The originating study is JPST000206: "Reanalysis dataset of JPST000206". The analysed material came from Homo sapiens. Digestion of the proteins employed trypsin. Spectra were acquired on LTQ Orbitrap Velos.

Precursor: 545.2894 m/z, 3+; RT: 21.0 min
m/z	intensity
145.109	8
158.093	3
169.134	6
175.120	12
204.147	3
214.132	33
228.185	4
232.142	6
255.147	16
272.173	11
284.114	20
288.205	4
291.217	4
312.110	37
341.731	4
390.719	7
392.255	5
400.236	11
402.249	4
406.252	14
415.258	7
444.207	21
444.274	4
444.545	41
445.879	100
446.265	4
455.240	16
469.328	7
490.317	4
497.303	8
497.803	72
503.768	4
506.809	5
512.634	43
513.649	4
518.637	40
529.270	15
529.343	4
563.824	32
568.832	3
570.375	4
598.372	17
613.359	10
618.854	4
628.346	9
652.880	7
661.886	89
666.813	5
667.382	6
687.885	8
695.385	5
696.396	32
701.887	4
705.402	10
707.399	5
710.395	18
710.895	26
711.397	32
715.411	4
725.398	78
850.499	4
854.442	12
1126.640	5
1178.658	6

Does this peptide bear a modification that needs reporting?
Yes, it carries an iTRAQ 4-plex tag on the N-terminus, phosphorylation on S1 and an iTRAQ 4-plex tag on K4.

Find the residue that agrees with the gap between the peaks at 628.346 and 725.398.
gap=97.052; residue=proline (P); residue mass=97.053

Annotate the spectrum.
[(175.120, "y1"), (272.173, "y2"), (400.236, "y3"), (628.346, "y5"), (725.398, "y6"), (854.442, "y7"), (1126.640, "y8"), (563.824, "y8²⁺"), (613.359, "y9²⁺"), (661.886, "y10²⁺"), (312.110, "b1"), (390.719, "b4²⁺"), (455.240, "b5²⁺"), (503.768, "b6²⁺"), (158.093, "y1-NH3"), (255.147, "y2-NH3"), (652.880, "y10-H2O²⁺"), (341.731, "b4-H3PO4²⁺"), (406.252, "b5-H3PO4²⁺"), (568.832, "b8-H3PO4²⁺"), (284.114, "a1"), (512.634, "p-H3PO4³⁺"), (402.249, "K[+144.1021]E internal"), (469.328, "PVK[+144.1021] internal"), (598.372, "PVK[+144.1021]E internal"), (145.109, "whole tag")]

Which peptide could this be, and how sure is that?
[+144.1021]-S[+79.9663]PVK[+144.1021]EPVEQPR
Certainty: very high, 99%
Lower-ranked matches: none in contention

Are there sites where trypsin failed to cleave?
1 missed: after K4.

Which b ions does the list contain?
b1, b4, b5 and b6.

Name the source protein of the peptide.
Msx2-interacting protein (SPEN, Q96T58), residues 1918 to 1928.

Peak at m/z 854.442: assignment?
The ion observed at m/z 854.442 is y7. It represents the last 7 residues (EPVEQPR), charge 1+.